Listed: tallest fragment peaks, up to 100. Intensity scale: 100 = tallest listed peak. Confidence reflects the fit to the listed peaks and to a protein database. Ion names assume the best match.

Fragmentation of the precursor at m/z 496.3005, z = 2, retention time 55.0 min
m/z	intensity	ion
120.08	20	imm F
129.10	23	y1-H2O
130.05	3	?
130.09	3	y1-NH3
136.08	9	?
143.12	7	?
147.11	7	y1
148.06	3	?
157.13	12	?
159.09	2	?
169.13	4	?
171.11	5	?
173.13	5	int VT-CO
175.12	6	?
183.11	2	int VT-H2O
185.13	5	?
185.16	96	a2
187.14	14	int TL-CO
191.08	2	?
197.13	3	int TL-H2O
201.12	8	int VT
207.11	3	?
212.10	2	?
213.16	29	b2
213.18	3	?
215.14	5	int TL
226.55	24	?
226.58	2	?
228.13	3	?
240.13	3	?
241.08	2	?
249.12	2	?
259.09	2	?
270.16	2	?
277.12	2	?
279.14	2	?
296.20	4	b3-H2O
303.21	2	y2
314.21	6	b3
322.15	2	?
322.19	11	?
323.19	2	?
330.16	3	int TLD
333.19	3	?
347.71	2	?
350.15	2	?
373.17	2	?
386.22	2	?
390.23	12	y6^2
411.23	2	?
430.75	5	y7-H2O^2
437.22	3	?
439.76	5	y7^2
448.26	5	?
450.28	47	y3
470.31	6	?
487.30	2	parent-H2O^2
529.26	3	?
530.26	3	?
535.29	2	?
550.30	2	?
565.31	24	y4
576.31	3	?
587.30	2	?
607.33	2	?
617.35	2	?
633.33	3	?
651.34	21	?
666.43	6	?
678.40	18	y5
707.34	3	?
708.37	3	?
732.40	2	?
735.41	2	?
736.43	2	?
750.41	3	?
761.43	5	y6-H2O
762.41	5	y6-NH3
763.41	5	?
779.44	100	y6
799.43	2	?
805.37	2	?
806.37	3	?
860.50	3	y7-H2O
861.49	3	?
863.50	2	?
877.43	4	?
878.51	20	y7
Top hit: IVTLDFRK 0.99
PTMs: none
Formula: C46H78N12O12
Monoisotopic mass: 990.5862 Da
Precursor error: +0.2 ppm
Explained intensity: 67%
Protein: Uncharacterized protein (CBS1_04960, A0ABX5QRW9)
Taxon: Fervidobacterium changbaicum
Stretches of unproven order: none

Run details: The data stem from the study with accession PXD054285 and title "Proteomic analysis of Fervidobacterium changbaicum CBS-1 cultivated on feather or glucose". The sample material stems from Fervidobacterium changbaicum. Recorded for this sample: strain: CBS-1; genome: CP026721. Digestion enzyme: trypsin. Measurements were performed with Orbitrap Exploris 480 as the instrument.